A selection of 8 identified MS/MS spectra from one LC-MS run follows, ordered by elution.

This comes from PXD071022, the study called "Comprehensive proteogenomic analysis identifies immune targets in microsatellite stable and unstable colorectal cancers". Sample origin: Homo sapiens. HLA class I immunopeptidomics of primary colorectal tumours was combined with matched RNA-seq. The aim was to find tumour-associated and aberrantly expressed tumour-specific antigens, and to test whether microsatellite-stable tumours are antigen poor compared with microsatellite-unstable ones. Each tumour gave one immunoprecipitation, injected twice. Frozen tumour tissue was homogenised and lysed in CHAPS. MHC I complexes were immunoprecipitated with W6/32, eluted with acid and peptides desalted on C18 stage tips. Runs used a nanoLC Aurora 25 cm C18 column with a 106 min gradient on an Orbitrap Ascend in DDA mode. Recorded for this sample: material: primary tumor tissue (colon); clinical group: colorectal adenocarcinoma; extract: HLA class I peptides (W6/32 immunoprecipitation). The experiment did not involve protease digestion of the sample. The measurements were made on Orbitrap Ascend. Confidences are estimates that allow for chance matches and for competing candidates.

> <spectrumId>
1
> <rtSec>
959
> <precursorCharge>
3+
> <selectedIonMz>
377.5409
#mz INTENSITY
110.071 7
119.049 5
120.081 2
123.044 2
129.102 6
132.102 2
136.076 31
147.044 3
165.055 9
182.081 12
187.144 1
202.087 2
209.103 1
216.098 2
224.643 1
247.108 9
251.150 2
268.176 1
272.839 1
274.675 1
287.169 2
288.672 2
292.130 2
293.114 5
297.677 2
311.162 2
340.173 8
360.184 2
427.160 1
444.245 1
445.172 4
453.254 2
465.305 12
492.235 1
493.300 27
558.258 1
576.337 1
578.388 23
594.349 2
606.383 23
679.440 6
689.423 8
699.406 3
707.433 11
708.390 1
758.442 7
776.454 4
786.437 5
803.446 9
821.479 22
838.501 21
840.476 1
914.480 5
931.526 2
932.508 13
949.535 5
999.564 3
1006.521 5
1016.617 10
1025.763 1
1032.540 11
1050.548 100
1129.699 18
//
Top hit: RKAHLTNQY - 99%
Mods: none
Chemical formula: C49H79N17O14
Monoisotopic mass: 1129.5992 Da
Protein match: Polyadenylate-binding protein 4 (PABPC4, Q13310)
Protein positions: 374-382
Measured neutral mass: 1129.601 Da
Fragment ions:
y1+ 182.081
b4+ 493.300
b5+ 606.383
b6+ 707.433
b7+ 821.479
b8+ 949.535
y2-H2O+ 292.130
y2-NH3+ 293.114
b2-NH3+ 268.176
b6-H2O+ 689.423
b8-H2O+ 931.526
b8-NH3+ 932.508
a4+ 465.305
a5+ 578.388
a6+ 679.440
imm. H 110.071
imm. Y 136.076

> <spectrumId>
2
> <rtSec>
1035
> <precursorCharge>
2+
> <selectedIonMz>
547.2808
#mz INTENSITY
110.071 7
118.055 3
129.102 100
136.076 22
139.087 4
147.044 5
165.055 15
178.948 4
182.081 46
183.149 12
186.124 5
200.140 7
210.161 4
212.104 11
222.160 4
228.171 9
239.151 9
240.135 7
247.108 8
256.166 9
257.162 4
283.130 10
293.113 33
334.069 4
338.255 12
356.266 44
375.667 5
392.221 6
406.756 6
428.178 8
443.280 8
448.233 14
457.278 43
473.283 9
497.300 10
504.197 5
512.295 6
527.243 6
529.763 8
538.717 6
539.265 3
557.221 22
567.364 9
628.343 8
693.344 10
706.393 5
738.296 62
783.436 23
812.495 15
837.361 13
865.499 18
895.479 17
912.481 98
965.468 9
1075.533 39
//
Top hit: KKVPNSEEY - 99%
Mods: none
Chemical formula: C48H76N12O17
Monoisotopic mass: 1092.5451 Da
Protein match: N-alpha-acetyltransferase 25, NatB auxiliary subunit (NAA25, Q14CX7)
Protein positions: 107-115
Measured neutral mass: 1092.547 Da
Fragment ions:
y1+ 182.081
y6+ 738.296
y7+ 837.361
y8+ 965.468
b3+ 356.266
b5+ 567.364
b7+ 783.436
b7++ 392.221
b8+ 912.481
y2-H2O+ 293.113
b3-H2O+ 338.255
b8-NH3++ 448.233
internal PN 212.104
internal KV 228.171
internal PNSE 428.178
internal PNSEE 557.221
imm. Y 136.076

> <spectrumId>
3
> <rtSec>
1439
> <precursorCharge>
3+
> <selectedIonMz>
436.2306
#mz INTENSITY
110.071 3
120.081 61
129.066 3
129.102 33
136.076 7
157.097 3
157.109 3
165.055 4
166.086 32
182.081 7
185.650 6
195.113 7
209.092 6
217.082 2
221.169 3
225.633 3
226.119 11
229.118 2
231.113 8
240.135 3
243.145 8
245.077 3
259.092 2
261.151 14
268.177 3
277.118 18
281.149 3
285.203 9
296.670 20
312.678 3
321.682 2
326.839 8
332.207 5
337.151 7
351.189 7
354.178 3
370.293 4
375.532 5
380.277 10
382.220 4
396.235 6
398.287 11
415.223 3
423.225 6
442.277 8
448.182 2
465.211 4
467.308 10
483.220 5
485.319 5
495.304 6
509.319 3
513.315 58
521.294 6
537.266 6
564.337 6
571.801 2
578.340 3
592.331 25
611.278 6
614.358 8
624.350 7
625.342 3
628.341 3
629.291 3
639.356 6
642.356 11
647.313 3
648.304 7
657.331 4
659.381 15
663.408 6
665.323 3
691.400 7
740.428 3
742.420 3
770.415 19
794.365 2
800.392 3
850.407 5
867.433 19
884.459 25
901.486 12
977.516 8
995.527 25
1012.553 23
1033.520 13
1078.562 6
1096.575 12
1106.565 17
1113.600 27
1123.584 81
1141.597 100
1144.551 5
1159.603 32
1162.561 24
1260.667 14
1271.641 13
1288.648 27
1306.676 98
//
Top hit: RKIDEQNKEF - 99%
Mods: none
Chemical formula: C56H91N17O19
Monoisotopic mass: 1305.6677 Da
Protein match: Unconventional myosin-Vb (MYO5B, Q9ULV0)
Protein positions: 932-941
Measured neutral mass: 1305.670 Da
Fragment ions:
y1+ 166.086
y3+ 423.225
y4+ 537.266
y5+ 665.323
y6+ 794.365
b2+ 285.203
b3+ 398.287
b4+ 513.315
b5+ 642.356
b5++ 321.682
b6+ 770.415
b7+ 884.459
b8+ 1012.553
b9+ 1141.597
y2-H2O+ 277.118
y5-H2O+ 647.313
y5-NH3+ 648.304
b2-NH3+ 268.177
b3-H2O+ 380.277
b4-H2O+ 495.304
b5-H2O+ 624.350
b5-H2O++ 312.678
b7-NH3+ 867.433
b8-NH3+ 995.527
b9-H2O+ 1123.584
a3+ 370.293
a4+ 485.319
a5+ 614.358
a6+ 742.420
a9+ 1113.600
p+ 1306.676
internal DE-CO 217.082
internal ID 229.118
internal NK 243.145
internal DE 245.077
imm. F 120.081

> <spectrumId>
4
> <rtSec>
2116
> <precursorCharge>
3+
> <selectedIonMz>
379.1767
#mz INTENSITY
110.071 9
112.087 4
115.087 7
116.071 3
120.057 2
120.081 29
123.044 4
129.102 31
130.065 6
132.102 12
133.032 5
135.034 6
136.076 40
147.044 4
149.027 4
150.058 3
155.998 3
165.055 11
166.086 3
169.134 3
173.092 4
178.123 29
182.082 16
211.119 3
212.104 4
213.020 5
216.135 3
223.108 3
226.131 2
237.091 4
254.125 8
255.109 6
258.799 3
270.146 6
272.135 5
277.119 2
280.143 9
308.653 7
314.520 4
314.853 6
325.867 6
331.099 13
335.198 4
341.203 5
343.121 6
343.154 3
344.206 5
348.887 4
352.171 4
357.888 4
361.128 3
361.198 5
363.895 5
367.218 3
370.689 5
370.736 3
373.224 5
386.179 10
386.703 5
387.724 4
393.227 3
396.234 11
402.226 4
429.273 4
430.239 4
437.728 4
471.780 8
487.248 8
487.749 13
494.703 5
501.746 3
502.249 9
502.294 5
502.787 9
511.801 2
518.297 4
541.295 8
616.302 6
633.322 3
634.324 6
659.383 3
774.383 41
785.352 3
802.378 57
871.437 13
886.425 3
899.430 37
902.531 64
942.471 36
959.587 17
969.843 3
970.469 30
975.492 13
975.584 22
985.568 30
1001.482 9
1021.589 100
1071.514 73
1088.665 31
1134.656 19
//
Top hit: MRRDGWPAM[Oxidation] - 90%
Mods: oxidation on M9
Chemical formula: C47H74N16O13S2
Monoisotopic mass: 1134.5063 Da
Measured neutral mass: 1134.508 Da
Fragment ions:
y2+ 237.091
b4++ 280.143
b5+ 616.302
b5++ 308.653
b6+ 802.378
b7+ 899.430
b8+ 970.469
y2-CH4SO+ 173.092
y3-CH4SO+ 270.146
b6-NH3+ 785.352
a6+ 774.383
a8+ 942.471
imm. R-NH3 112.087
Probable second peptide in the scan: DRNIDRTEL (3+, m/z 377.86): y1+ 132.102, b2+ 272.135, b3+ 386.179, y4+ 518.297, y5+ 633.322, b7+ 871.437

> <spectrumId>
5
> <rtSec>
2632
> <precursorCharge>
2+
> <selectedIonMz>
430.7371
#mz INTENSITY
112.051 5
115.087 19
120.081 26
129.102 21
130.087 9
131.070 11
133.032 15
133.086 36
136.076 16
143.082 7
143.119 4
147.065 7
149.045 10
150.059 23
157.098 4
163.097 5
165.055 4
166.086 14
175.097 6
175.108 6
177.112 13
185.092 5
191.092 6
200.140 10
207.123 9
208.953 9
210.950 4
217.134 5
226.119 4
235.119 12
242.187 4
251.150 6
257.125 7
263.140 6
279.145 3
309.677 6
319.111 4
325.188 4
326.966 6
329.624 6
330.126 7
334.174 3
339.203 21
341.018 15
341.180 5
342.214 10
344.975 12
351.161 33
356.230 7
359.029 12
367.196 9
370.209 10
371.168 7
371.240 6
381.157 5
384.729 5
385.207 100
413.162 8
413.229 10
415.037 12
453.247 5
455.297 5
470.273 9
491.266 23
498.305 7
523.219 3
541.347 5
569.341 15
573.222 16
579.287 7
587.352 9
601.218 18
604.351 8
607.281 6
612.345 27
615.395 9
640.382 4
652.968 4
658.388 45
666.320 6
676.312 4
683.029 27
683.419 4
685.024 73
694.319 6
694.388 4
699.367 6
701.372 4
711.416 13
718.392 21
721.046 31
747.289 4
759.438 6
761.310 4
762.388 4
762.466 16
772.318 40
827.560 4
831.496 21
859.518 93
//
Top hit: AANLKNVM - 90%
Mods: none
Chemical formula: C36H65N11O11S
Monoisotopic mass: 859.4586 Da
Protein match: E3 ubiquitin-protein ligase UBR5 (UBR5, O95071)
Protein positions: 2105-2112
Measured neutral mass: 859.460 Da
Fragment ions:
y1+ 150.059
y4+ 491.266
y5+ 604.351
y6+ 718.392
b2+ 143.082
b3+ 257.125
b4+ 370.209
b5+ 498.305
b6+ 612.345
b7+ 711.416
y6-NH3+ 701.372
b7-NH3+ 694.388
a2+ 115.087
a4+ 342.214
a7+ 683.419

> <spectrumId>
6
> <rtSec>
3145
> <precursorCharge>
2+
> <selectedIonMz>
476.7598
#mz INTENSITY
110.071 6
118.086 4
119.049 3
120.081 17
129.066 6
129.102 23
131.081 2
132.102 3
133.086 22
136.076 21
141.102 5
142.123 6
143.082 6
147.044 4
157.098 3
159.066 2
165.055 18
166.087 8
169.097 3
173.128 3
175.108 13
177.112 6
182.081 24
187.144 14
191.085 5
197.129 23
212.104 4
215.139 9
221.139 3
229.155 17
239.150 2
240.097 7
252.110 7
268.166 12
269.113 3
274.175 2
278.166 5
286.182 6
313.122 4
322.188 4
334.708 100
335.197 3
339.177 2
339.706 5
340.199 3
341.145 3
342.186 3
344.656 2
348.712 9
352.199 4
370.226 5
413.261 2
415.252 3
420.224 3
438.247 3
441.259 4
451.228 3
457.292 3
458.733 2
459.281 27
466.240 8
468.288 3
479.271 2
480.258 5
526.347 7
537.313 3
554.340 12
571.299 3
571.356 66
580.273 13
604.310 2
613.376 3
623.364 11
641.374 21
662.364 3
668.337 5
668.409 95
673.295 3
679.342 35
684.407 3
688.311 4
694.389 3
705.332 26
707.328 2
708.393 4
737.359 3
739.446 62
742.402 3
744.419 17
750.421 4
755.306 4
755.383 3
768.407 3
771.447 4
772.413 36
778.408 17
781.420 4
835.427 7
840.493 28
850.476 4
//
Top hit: ALHEEVVGV - 90%
Mods: none
Chemical formula: C42H69N11O14
Monoisotopic mass: 951.5025 Da
Protein match: Sterol 26-hydroxylase, mitochondrial (CYP27A1, Q02318)
Protein positions: 360-368
Measured neutral mass: 951.505 Da
Fragment ions:
y1+ 118.086
y2+ 175.108
y3+ 274.175
b3+ 322.188
b4+ 451.228
b5+ 580.273
b6+ 679.342
b7+ 778.408
b8+ 835.427
y2-H2O+ 157.098
imm. H 110.071
Probable second peptide in the scan: GQRVISMY (2+, m/z 477.25): y1+ 182.081, y2+ 313.122, b3+ 342.186, b4+ 441.259, b5+ 554.340, b6+ 641.374, y6+ 768.407, b7+ 772.413

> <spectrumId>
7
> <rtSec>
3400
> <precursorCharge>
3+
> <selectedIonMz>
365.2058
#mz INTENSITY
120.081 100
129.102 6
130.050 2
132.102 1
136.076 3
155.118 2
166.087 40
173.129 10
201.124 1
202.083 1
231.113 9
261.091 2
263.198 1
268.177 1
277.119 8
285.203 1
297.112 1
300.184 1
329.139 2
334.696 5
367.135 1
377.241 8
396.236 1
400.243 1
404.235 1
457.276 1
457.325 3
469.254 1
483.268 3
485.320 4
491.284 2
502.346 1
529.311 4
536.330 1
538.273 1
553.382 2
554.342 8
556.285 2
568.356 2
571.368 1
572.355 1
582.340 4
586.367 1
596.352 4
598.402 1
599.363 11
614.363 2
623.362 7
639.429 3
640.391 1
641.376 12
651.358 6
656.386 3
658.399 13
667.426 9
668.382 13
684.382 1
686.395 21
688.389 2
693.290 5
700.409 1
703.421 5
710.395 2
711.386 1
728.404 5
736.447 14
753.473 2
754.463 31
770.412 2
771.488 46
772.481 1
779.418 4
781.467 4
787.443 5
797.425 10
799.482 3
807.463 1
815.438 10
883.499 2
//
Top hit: RKSLNSIEF - 99%
Mods: none
Chemical formula: C48H80N14O15
Monoisotopic mass: 1092.5928 Da
Protein match: DNA-dependent protein kinase catalytic subunit (PRKDC, P78527)
Protein positions: 70-78
Measured neutral mass: 1092.596 Da
Fragment ions:
y1+ 166.087
y8++ 469.254
b2+ 285.203
b4+ 485.320
b5+ 599.363
b5++ 300.184
b6+ 686.395
b7+ 799.482
b7++ 400.243
y2-H2O+ 277.119
b2-NH3+ 268.177
b5-NH3+ 582.340
b6-H2O+ 668.382
b6-H2O++ 334.696
b7-H2O+ 781.467
a4+ 457.325
a5+ 571.368
a6+ 658.399
a7+ 771.488
internal SL-CO 173.129
internal SL 201.124
internal NS 202.083
imm. F 120.081

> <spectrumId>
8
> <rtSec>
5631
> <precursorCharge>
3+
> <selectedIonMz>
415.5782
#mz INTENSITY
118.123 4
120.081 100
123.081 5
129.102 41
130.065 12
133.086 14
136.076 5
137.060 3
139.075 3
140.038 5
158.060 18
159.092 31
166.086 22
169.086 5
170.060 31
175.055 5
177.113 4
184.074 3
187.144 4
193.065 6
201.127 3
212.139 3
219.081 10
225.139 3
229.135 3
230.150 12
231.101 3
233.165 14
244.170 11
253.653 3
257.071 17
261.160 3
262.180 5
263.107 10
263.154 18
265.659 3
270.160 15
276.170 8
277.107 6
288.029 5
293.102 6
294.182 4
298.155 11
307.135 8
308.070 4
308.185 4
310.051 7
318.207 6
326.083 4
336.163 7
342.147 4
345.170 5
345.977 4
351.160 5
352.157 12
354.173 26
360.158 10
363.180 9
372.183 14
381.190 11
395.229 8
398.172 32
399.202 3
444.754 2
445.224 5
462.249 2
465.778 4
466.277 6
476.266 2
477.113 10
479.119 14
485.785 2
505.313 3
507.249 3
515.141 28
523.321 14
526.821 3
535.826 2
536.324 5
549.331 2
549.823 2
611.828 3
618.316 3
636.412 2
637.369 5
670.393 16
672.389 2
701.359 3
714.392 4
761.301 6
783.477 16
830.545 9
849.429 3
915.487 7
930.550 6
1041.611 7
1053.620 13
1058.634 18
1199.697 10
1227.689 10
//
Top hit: WKFLFKTKF - 99%
Mods: none
Chemical formula: C66H93N13O11
Monoisotopic mass: 1243.7118 Da
Protein match: Nitric oxide synthase, inducible (NOS2, P35228)
Protein positions: 5-13
Measured neutral mass: 1243.713 Da
Fragment ions:
y1+ 166.086
y2+ 294.182
y3+ 395.229
y4+ 523.321
y5+ 670.393
y6+ 783.477
y7+ 930.550
y7++ 465.778
y8+ 1058.634
b3+ 462.249
y2-H2O+ 276.170
y4-H2O+ 505.313
y4-NH3++ 253.653
y8-NH3+ 1041.611
b2-NH3+ 298.155
b3-NH3+ 445.224
internal KFLF 536.324
imm. F 120.081
imm. W 159.092